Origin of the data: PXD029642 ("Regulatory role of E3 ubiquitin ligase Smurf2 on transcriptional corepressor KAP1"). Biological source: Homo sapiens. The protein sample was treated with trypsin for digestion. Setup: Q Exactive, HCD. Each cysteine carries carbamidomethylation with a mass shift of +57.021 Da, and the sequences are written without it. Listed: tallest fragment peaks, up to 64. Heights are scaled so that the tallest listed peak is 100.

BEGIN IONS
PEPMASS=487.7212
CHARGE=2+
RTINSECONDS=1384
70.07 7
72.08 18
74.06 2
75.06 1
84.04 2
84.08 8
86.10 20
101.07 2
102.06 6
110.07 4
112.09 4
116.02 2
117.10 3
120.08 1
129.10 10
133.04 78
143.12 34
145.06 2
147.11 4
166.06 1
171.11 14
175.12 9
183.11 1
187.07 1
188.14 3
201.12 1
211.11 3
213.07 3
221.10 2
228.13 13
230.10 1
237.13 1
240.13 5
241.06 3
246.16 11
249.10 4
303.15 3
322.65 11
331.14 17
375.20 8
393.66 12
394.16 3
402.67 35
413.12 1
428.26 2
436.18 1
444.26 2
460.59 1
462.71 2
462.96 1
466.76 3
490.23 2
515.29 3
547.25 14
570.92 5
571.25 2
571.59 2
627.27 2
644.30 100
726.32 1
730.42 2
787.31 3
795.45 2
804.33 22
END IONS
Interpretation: GICPGDEAR
Confidence: very high
Modified residues: only the fixed ones
Chemical formula: C38H63N13O15S
Calculated mass: 973.4287 Da
Error: -0.9 ppm
Bond coverage: 7 of 8
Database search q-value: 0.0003
Precursor neutral mass: 973.428 Da
Interpreted peaks:
Imm-P: 70.07
Imm-E-18: 84.04
Imm-L/I: 86.10
Imm-E: 102.06
Imm-R-17: 112.09
Imm-C(cam): 133.04
a2: 143.12
b2: 171.11
y1: 175.12
y2: 246.16
a3: 303.15
y6^2+: 322.65
b3: 331.14
y3: 375.20
y7-18^2+: 393.66
y7^2+: 402.67
y4: 490.23
y5: 547.25
y6-17: 627.27
y6: 644.30
y7: 804.33